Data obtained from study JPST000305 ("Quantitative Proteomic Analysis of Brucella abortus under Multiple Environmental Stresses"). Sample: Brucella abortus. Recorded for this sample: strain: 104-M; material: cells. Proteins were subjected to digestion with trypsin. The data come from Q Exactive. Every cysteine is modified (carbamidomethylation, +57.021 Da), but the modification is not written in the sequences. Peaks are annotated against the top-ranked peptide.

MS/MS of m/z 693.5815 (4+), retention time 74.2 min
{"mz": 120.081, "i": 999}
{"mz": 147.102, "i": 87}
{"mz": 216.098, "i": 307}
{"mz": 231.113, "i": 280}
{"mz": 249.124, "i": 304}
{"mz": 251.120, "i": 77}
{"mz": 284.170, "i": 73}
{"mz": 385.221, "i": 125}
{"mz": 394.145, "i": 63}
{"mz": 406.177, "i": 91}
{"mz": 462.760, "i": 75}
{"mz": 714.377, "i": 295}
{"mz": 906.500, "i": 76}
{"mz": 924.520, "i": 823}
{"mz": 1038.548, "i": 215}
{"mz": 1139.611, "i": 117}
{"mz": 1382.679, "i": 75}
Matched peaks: y2 = 284.170, y3 = 385.221, y6 = 714.377, y8 = 924.520, y8^2 = 462.760, y9 = 1038.548, y10 = 1139.611, y12 = 1382.679, y8-H2O = 906.500, b3-H2O = 406.177, a2 = 249.124, int. SQ = 216.098, int. FMD = 394.145, imm F = 120.081
Interpretation: EFFGSSQLSQFMDQTNPLSEITHK [probable, 90%]
PTMs: none | Precursor mass error: +2.2 ppm | Share of listed intensity explained: 89% | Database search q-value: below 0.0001 | Protein: DNA-directed RNA polymerase subunit beta (rpoB, Q57CP8) | Protein positions: 514-537 | Precursor neutral mass: 2770.297 Da | Order not shown by the fragments: E1-M12, D13-Q14, P17-L18, S19-I21, H23-K24